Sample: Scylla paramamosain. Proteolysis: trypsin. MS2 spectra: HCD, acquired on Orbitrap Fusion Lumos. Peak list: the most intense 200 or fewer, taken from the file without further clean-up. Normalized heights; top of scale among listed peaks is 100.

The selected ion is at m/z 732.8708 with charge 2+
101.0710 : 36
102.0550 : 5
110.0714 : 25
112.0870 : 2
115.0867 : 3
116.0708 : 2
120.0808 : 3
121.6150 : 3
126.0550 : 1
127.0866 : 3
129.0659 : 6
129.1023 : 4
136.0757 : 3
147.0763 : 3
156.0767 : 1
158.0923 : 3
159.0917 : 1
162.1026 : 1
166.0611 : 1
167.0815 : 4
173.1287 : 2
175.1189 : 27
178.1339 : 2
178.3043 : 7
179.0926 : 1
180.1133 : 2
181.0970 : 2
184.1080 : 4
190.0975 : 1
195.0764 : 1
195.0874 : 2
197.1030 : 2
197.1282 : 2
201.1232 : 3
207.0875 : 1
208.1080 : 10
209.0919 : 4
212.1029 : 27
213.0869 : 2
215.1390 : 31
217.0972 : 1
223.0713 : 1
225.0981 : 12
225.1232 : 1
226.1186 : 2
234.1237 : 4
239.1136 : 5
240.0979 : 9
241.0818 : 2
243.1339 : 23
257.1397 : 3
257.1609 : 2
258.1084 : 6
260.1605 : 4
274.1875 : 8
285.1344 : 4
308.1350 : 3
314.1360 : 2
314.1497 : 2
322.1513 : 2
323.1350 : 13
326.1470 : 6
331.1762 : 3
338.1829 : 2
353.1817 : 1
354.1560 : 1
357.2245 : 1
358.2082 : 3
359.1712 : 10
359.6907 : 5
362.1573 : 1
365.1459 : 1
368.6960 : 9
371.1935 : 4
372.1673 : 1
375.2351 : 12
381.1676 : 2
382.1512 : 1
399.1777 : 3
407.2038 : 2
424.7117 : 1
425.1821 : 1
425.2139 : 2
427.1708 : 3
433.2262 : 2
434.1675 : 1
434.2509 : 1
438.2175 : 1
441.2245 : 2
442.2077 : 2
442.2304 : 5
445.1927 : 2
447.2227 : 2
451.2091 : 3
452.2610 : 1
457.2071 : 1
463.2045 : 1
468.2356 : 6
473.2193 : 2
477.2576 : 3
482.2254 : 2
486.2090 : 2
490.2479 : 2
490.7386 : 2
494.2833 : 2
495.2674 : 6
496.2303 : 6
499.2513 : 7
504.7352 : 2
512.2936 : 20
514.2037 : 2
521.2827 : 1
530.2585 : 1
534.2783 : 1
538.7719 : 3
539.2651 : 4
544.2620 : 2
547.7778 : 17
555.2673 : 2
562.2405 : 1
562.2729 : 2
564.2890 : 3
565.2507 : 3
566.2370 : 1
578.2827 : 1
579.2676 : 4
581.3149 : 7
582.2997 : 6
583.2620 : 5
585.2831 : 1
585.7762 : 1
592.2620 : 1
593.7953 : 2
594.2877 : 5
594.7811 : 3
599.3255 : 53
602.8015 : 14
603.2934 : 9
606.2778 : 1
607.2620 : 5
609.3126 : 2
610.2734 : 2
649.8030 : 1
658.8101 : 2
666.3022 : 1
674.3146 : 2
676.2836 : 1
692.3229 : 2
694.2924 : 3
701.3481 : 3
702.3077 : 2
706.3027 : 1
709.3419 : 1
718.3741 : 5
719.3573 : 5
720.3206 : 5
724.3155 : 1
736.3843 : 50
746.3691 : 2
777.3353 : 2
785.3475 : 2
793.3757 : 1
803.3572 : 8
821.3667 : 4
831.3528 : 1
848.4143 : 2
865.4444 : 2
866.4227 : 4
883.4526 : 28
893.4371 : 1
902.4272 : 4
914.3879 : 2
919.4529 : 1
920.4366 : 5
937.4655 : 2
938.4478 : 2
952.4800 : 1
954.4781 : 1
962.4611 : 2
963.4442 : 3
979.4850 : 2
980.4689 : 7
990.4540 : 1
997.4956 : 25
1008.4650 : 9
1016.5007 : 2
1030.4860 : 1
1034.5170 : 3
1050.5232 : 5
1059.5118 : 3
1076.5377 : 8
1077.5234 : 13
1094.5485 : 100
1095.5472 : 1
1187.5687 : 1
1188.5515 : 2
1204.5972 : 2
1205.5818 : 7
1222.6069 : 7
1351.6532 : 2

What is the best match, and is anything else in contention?
LEQPNFHSHTVR
Reliability: firm, 99%

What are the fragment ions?
101.07 (Imm-Q) | 102.06 (Imm-E) | 110.07 (Imm-H) | 112.09 (Imm-R-NH3) | 120.08 (Imm-F) | 158.09 (y1-NH3+) | 173.13 (int(TV-CO)) | 175.12 (y1+) | 184.11 (int(PN-CO)) | 197.10 (int(HS-CO)) | 201.12 (int(TV)) | 207.09 (int(HS-H2O)) | 212.10 (int(PN)) | 215.14 (a2+) | 225.10 (int(HS)) | 225.12 (b2-H2O+) | 226.12 (int(QP)) | 239.11 (int(HT)) | 240.10 (int(EQ-H2O)) | 243.13 (b2+) | 257.14 (int(FH-CO)) | 257.16 (y2-NH3+) | 258.11 (int(EQ)) | 274.19 (y2+) | 285.13 (int(FH)) | 308.14 (int(SHT-H2O)) | 326.15 (int(SHT)) | 338.18 (int(HTV)) | 353.18 (b3-H2O+) | 354.16 (int(FHS-H2O)) | 357.22 (y3-H2O+) | 358.21 (y3-NH3+) | 359.17 (int(PNF)) | 359.69 (y6-H2O++) | 362.16 (int(HSH)) | 368.70 (y6++) | 371.19 (b3+) | 372.17 (int(FHS)) | 375.24 (y3+) | 399.18 (int(NFH)) | 425.21 (int(SHTV)) | 433.23 (y7-H2O++) | 442.23 (y7++) | 463.20 (int(HSHT)) | 486.21 (int(NFHS)) | 490.25 (y8-H2O++) | 490.74 (y8-NH3++) | 494.28 (y4-H2O+) | 495.27 (y4-NH3+) | 496.23 (int(PNFH)) | 499.25 (y8++) | 512.29 (y4+) | 538.77 (y9-H2O++) | 539.27 (y9-NH3++) | 547.78 (y9++) | 581.31 (y5-H2O+) | 582.30 (y5-NH3+) | 583.26 (int(PNFHS)) | 599.33 (y5+) | 602.80 (y10-H2O++) | 603.29 (y10-NH3++) | 718.37 (y6-H2O+) | 719.36 (y6-NH3+) | 720.32 (int(PNFHSH)) | 736.38 (y6+) | 865.44 (y7-H2O+) | 866.42 (b7+) | 883.45 (y7+) | 979.49 (y8-H2O+) | 980.47 (y8-NH3+) | 997.50 (y8+) | 1076.54 (y9-H2O+) | 1077.52 (y9-NH3+) | 1094.55 (y9+) | 1095.55 (y9+ isotope) | 1204.60 (y10-H2O+) | 1205.58 (y10-NH3+) | 1222.61 (y10+) | 1351.65 (y11+)

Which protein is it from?
Tyrosinase copper-binding domain-containing protein (O3P69_004988, A0AAW0UDF1), residues 646 to 657; the same sequence is also encoded elsewhere (other genes: 1).

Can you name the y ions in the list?
y1, y2, y3, y4, y5, y6, y7, y8, y9, y10 and y11.